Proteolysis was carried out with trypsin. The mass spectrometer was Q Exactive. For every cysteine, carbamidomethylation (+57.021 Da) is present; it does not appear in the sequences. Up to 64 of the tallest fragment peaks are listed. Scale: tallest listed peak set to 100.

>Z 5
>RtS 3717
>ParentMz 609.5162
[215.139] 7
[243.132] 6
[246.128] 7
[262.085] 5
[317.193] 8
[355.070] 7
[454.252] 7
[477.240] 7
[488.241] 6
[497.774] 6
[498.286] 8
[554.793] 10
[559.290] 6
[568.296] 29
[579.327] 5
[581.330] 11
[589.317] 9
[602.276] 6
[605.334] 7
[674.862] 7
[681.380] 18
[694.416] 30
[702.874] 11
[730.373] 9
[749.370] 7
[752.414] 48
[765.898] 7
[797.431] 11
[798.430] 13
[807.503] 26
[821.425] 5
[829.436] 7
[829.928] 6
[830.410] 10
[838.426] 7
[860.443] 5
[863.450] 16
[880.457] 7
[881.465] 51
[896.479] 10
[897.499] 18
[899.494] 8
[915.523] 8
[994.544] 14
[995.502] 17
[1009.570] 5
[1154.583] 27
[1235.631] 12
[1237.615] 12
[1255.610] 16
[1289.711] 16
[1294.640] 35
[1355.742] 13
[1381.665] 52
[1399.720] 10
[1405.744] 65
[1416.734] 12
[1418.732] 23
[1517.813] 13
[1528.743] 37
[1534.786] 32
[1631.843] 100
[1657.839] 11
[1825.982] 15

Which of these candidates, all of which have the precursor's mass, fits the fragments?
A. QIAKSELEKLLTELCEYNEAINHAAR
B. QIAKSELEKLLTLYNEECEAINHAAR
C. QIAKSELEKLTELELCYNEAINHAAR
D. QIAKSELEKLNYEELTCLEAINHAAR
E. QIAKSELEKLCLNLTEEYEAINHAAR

D: QIAKSELEKLNYEELTCLEAINHAAR. Number of matched b and y ions: 9 for A, 8 for B, 9 for C, 15 for D and 9 for E.

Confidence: confident
Peak assignments: 317.193 y3, 454.252 y4, 568.296 y5, 681.380 y6, 752.414 y7, 881.465 y8, 994.544 y9, 497.774 y9++, 1154.583 y10, 1255.610 y11, 749.370 y13++, 899.494 b8, 838.426 b14++, 559.290 b14+++, 1399.720 b24++, 863.450 y8-H2O, 1237.615 y11-H2O, 1009.570 b9-H2O, 1657.839 b14-H2O, 829.436 b14-H2O++, 829.928 b14-NH3++